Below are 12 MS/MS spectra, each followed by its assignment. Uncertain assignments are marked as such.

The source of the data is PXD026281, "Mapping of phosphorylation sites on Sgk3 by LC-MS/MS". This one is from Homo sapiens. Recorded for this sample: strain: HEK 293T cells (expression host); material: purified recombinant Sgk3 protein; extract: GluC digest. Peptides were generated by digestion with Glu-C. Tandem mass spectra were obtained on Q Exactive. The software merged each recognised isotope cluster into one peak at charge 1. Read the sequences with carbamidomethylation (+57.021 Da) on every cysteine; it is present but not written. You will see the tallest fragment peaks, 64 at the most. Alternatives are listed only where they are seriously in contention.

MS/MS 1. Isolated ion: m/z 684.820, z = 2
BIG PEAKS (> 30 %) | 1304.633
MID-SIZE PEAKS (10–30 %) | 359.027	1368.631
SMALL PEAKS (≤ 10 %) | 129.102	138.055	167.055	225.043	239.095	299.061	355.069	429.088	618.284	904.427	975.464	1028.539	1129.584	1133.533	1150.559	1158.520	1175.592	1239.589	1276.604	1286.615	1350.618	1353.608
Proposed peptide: AM(ox)SAAFRGQREE - low, 60% or something unlisted - low, 40%
Annotation: 618.284 [y5] | 1150.559 [y10] | 904.427 [y7-NH3] | 975.464 [y8-NH3] | 1133.533 [y10-NH3] | 1028.539 [b10-CH4SO] | 1368.631 [precursor]

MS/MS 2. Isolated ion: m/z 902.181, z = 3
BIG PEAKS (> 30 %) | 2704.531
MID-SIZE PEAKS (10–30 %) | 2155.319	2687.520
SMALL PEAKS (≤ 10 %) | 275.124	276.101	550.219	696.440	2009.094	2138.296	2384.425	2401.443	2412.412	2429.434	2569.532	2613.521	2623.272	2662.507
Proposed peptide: VILRVDNIIKAAPRKRVPDHHPC - low, 60% or something unlisted - low, 40%
Annotation: 276.101 [y2] | 550.219 [y4] | 2009.094 [y17] | 696.440 [b6] | 2155.319 [b19] | 2429.434 [b21] | 2138.296 [b19-NH3] | 2412.412 [b21-NH3] | 2401.443 [a21] | 2704.531 [precursor]

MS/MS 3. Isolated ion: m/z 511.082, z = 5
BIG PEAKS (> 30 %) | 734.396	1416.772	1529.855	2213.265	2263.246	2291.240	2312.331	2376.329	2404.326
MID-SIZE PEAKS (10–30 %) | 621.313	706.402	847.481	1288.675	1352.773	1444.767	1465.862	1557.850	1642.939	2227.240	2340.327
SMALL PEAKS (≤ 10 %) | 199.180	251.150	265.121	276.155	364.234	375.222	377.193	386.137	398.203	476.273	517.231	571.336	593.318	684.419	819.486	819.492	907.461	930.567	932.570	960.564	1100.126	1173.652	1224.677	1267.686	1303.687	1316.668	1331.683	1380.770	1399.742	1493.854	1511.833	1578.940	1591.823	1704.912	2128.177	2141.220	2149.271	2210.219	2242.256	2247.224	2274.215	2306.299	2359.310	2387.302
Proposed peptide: YGRPFLIIKDQDRKSRLM(ox)GLE - high, 85% or something unlisted - very low, 15%
Annotation: 1591.823 [y13] | 1704.912 [y14] | 377.193 [b3] | 621.313 [b5] | 734.396 [b6] | 847.481 [b7] | 960.564 [b8] | 2291.240 [b19] | 2404.326 [b20] | 1331.683 [y11-NH3] | 2227.240 [b19-CH4SO] | 2274.215 [b19-NH3] | 2340.327 [b20-CH4SO] | 2387.302 [b20-NH3] | 593.318 [a5] | 706.402 [a6] | 819.486 [a7] | 932.570 [a8] | 2263.246 [a19] | 2376.329 [a20]

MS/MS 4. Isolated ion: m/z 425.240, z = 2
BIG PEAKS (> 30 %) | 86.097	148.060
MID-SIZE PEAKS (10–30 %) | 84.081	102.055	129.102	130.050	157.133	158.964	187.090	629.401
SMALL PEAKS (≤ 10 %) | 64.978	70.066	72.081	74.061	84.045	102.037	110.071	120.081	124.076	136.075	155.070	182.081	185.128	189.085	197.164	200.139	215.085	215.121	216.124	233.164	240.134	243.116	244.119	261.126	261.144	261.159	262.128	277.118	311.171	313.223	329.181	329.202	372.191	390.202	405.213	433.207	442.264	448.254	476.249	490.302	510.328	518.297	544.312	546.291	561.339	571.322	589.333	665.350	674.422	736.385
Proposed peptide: LAKEFLE - very high, 99%
Annotation: 148.060 [y1] | 261.144 [y2] | 665.350 [y5] | 736.385 [y6] | 185.128 [b2] | 313.223 [b3] | 442.264 [b4] | 589.333 [b5] | 130.050 [y1-H2O] | 390.202 [y3-H2O] | 571.322 [b5-H2O] | 157.133 [a2] | 561.339 [a5] | 200.139 [AK internal] | 233.164 [FL-CO internal] | 261.159 [FL internal] | 277.118 [EF internal] | 311.171 [AKE-H2O internal] | 329.181 [AKE internal] | 405.213 [KEF internal] | 476.249 [AKEF internal] | 518.297 [KEFL internal] | 84.045 [immonium E-H2O] | 84.081 [immonium K-NH3] | 86.097 [immonium L/I] | 102.055 [immonium E] | 120.081 [immonium F]

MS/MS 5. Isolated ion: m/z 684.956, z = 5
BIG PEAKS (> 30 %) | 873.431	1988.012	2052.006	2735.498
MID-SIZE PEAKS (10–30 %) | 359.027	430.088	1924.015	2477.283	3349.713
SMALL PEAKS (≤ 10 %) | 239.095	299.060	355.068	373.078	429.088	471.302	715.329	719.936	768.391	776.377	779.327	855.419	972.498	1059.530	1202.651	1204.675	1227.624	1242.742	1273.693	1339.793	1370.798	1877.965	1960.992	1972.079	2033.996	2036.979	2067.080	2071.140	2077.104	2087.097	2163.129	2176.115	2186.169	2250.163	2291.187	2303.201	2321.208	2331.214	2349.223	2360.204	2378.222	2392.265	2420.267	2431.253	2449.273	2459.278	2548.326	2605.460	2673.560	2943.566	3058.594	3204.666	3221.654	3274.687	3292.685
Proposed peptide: AGAYDGPRTADGIVSHLKKQAGPASVPLRTEEE - high, 90%
Annotation: 776.377 [y6] | 873.431 [y7] | 972.498 [y8] | 1059.530 [y9] | 1227.624 [y11] | 2077.104 [y19] | 2943.566 [y28] | 3058.594 [y29] | 3221.654 [y30] | 3292.685 [y31] | 3349.713 [y32] | 2291.187 [b23] | 2449.273 [b25] | 2548.326 [b26] | 855.419 [y7-H2O] | 3274.687 [y31-H2O] | 2176.115 [b22-H2O] | 2431.253 [b25-H2O]

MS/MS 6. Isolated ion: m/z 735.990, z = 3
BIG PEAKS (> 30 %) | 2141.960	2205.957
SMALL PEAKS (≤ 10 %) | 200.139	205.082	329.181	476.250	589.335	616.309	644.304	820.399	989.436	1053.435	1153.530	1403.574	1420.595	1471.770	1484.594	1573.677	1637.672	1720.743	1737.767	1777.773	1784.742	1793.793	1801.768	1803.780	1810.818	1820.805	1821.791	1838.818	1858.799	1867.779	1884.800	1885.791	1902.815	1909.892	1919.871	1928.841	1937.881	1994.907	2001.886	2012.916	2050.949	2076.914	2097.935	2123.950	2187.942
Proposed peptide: GRCGGRM(ox)FDCRDVAFTVGE - high, 90%
Annotation: 205.082 [y2] | 1153.530 [y10] | 644.304 [b6] | 1053.435 [b9] | 1484.594 [b12] | 1801.768 [b15] | 1902.815 [b16] | 2001.886 [b17] | 1928.841 [y17-CH4SO] | 989.436 [b9-CH4SO] | 1420.595 [b12-CH4SO] | 1637.672 [b14-NH3] | 1737.767 [b15-CH4SO] | 1784.742 [b15-NH3] | 1838.818 [b16-CH4SO] | 1884.800 [b16-H2O] | 1885.791 [b16-NH3] | 1937.881 [b17-CH4SO] | 1994.907 [b18-CH4SO] | 616.309 [a6] | 2205.957 [precursor]

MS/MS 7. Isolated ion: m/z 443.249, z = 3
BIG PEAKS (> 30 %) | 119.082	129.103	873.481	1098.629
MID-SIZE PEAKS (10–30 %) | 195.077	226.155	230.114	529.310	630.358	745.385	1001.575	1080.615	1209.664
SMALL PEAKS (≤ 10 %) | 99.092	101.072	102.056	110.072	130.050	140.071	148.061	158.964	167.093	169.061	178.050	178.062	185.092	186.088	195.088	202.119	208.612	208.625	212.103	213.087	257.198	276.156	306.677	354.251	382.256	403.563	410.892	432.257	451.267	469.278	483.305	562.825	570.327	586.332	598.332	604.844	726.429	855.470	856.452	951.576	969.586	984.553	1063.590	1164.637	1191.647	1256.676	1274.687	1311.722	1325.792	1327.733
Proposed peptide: TQPKKDTPRKE - very high, 99%
Annotation: 148.061 [y1] | 276.156 [y2] | 432.257 [y3] | 529.310 [y4] | 630.358 [y5] | 745.385 [y6] | 873.481 [y7] | 1001.575 [y8] | 1098.629 [y9] | 230.114 [b2] | 130.050 [y1-H2O] | 306.677 [y5-H2O^2+] | 855.470 [y7-H2O] | 856.452 [y7-NH3] | 984.553 [y8-NH3] | 1080.615 [y9-H2O] | 1209.664 [y10-NH3] | 604.844 [y10-H2O^2+] | 212.103 [b2-H2O] | 213.087 [b2-NH3] | 202.119 [a2] | 1327.733 [precursor] | 226.155 [PK internal] | 257.198 [KK internal] | 354.251 [PKK internal] | 382.256 [PRK internal] | 469.278 [PKKD internal] | 483.305 [TPRK internal] | 570.327 [PKKDT internal] | 101.072 [immonium Q] | 102.056 [immonium E]

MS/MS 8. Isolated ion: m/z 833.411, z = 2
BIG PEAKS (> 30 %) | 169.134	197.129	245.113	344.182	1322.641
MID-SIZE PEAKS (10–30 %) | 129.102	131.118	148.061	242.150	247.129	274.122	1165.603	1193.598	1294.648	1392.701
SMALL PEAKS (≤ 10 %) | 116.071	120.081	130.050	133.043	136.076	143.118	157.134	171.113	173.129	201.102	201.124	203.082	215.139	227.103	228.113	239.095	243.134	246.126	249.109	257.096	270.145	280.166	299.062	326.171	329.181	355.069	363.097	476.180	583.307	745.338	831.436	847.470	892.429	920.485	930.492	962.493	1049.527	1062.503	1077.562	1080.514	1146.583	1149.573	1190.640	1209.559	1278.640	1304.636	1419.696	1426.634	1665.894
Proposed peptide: LCSDLFRSTLEPVE - very high, 99%
Annotation: 148.061 [y1] | 247.129 [y2] | 344.182 [y3] | 930.492 [y8] | 1077.562 [y9] | 1190.640 [y10] | 1392.701 [y12] | 274.122 [b2] | 476.180 [b4] | 892.429 [b7] | 1080.514 [b9] | 1193.598 [b10] | 1322.641 [b11] | 1419.696 [b12] | 130.050 [y1-H2O] | 326.171 [y3-H2O] | 1062.503 [b9-H2O] | 1304.636 [b11-H2O] | 246.126 [a2] | 1165.603 [a10] | 1294.648 [a11] | 169.134 [PV-CO internal] | 197.129 [PV internal] | 215.139 [TL internal] | 227.103 [EP internal] | 243.134 [LE internal] | 363.097 [CSD internal] | 120.081 [immonium F] | 133.043 [immonium C(cam)]

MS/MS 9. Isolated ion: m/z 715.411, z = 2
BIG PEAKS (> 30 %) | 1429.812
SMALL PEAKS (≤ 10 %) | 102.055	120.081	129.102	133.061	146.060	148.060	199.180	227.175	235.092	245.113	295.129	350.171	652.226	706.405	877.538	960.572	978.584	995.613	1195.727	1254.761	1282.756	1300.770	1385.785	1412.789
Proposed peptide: RVQRQLLTLSSE - high, 90%
Annotation: 148.060 [y1] | 235.092 [y2] | 995.613 [b8] | 1195.727 [b10] | 1282.756 [b11] | 877.538 [b7-NH3] | 978.584 [b8-NH3] | 1254.761 [a11] | 706.405 [precursor-H2O^2+] | 1429.812 [precursor] | 102.055 [immonium E]

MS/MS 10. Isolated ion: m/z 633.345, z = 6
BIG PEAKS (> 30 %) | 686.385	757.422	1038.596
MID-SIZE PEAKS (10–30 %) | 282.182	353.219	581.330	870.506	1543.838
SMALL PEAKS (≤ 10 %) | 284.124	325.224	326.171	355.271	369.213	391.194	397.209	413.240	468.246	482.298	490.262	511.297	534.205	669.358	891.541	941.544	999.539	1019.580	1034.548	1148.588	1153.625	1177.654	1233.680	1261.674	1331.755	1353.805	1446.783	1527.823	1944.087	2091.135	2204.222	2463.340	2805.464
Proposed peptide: VKFRQDLM(ox)NIAGTTLSSKLLTHHKDHFTKLAVE - low, 60% or something unlisted - low, 40%
Annotation: 2091.135 [y18] | 2204.222 [y19] | 2463.340 [y22] | 1034.548 [b8] | 1148.588 [b9] | 1261.674 [b10] | 413.240 [y4-H2O] | 1527.823 [b14-CH4SO] | 1233.680 [a10]

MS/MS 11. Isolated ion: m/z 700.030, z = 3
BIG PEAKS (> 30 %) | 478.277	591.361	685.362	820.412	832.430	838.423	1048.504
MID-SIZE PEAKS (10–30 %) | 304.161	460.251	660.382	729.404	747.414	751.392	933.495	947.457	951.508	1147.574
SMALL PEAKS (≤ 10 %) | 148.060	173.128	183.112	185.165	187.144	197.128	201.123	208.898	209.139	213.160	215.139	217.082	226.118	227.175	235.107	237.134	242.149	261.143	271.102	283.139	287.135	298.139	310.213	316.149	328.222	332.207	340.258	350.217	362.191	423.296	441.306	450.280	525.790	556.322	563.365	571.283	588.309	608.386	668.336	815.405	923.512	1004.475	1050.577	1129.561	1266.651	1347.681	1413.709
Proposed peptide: HVLGALCSLVTDFPQGVRE - very high, 99%
Annotation: 148.060 [y1] | 304.161 [y2] | 460.251 [y4] | 588.309 [y5] | 685.362 [y6] | 832.430 [y7] | 947.457 [y8] | 1048.504 [y9] | 1147.574 [y10] | 1347.681 [y12] | 237.134 [b2] | 350.217 [b3] | 478.277 [b5] | 591.361 [b6] | 751.392 [b7] | 838.423 [b8] | 951.508 [b9] | 1050.577 [b10] | 525.790 [b10^2+] | 1266.651 [b12] | 1413.709 [b13] | 287.135 [y2-NH3] | 571.283 [y5-NH3] | 668.336 [y6-NH3] | 815.405 [y7-NH3] | 1129.561 [y10-H2O] | 332.207 [b3-H2O] | 820.412 [b8-H2O] | 933.495 [b9-H2O] | 209.139 [a2] | 450.280 [a5] | 563.365 [a6] | 923.512 [a9] | 173.128 [SL-CO internal] | 183.112 [SL-H2O internal] | 185.165 [VL-CO internal] | 201.123 [SL internal] | 213.160 [VL internal] | 217.082 [TD internal] | 226.118 [PQ internal] | 242.149 [LGA internal] | 283.139 [PQG internal] | 298.139 [VTD-H2O internal] | 316.149 [VTD internal]

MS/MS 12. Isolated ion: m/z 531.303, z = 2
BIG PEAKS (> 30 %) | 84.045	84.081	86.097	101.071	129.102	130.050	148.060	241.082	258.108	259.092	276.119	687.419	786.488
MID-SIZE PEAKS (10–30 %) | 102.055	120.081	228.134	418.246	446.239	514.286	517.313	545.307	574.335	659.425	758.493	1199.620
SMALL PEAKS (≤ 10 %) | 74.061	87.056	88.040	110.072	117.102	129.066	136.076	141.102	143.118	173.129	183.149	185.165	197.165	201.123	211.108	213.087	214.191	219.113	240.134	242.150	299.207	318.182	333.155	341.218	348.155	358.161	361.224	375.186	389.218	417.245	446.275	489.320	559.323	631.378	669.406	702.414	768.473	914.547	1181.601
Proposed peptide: KLGFAGLVQE - very high, 99%
Annotation: 148.060 [y1] | 276.119 [y2] | 375.186 [y3] | 299.207 [b3] | 446.275 [b4] | 517.313 [b5] | 574.335 [b6] | 687.419 [b7] | 786.488 [b8] | 914.547 [b9] | 130.050 [y1-H2O] | 258.108 [y2-H2O] | 259.092 [y2-NH3] | 358.161 [y3-NH3] | 669.406 [b7-H2O] | 768.473 [b8-H2O] | 214.191 [a2] | 489.320 [a5] | 659.425 [a7] | 758.493 [a8] | 129.066 [AG internal] | 219.113 [FA internal] | 228.134 [VQ internal] | 242.150 [AGL internal] | 318.182 [LGF internal] | 333.155 [GFAG internal] | 341.218 [LVQ internal] | 389.218 [LGFA internal] | 84.045 [immonium E-H2O] | 84.081 [immonium K-NH3] | 86.097 [immonium L/I] | 101.071 [immonium Q] | 102.055 [immonium E] | 120.081 [immonium F]